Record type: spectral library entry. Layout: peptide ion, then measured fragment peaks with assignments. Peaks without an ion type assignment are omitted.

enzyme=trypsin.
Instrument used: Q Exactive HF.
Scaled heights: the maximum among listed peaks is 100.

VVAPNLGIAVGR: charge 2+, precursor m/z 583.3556
[158.092:17] <y_1-NH3>
[171.149:59] <a_2>
[175.118:100] <y_1>
[199.144:65] <b_2>
[228.133:59] <internal AVG>
[402.243:26] <y_4>
[448.767:28] <y_9^2+>
[515.325:18] <y_5>
[572.351:53] <y_6>
[685.434:20] <y_7>
[799.474:23] <y_8>
[896.530:65] <y_9>
[967.566:43] <y_10>
Match confidence: 99%

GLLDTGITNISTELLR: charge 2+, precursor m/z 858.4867
[102.055:10] <immonium E>
[143.118:33] <a_2>
[171.113:44] <b_2>
[175.119:42] <y_1>
[183.113:8] <internal IS-H2O>
[187.144:8] <internal IT-CO>
[197.128:8] <internal IT-H2O>
[199.180:14] <internal LL-CO>
[201.123:19] <internal IS>
[215.138:15] <internal IT>
[217.082:9] <internal DT>
[227.176:14] <internal LL>
[228.134:9] <internal NI>
[229.118:30] <internal LD>
[243.134:9] <internal EL>
[256.092:14] <internal DTG-H2O>
[272.163:7] <internal TGI>
[274.103:17] <internal DTG>
[284.197:14] <b_3>
[288.204:11] <y_2>
[330.167:10] <internal LDT>
[342.205:10] <internal LLD>
[387.188:16] <internal LDTG>
[401.288:11] <y_3>
[472.278:11] <a_5>
[500.276:10] <b_5>
[539.283:8] <b_6-H2O>
[557.289:8] <b_6>
[631.380:10] <y_5>
[718.411:49] <y_6>
[773.422:7] <y_14^2+>
[831.497:17] <y_7>
[945.538:29] <y_8>
[1046.583:100] <y_9>
[1159.675:14] <y_10>
[1216.689:72] <y_11>
[1317.730:17] <y_12>
[1432.766:42] <y_13>
Match confidence: 99%

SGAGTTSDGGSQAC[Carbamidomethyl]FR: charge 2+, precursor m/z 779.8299
[101.071:10] <immonium Q>
[145.061:25] <b_2>
[158.092:17] <y_1-NH3>
[159.076:14] <internal GT>
[175.119:100] <y_1>
[198.087:11] <b_3-H2O>
[216.098:27] <b_3>
[245.125:10] <a_4>
[273.119:16] <b_4>
[322.187:16] <y_2>
[356.156:33] <b_5-H2O>
[374.170:12] <b_5>
[457.205:19] <b_6-H2O>
[482.216:25] <y_3>
[553.256:27] <y_4>
[681.312:16] <y_5>
[768.351:18] <y_6>
[825.368:22] <y_7>
[882.388:90] <y_8>
[997.415:55] <y_9>
[1084.447:89] <y_10>
[1185.495:67] <y_11>
[1286.543:12] <y_12>
[1343.562:10] <y_13>
Match confidence: 99%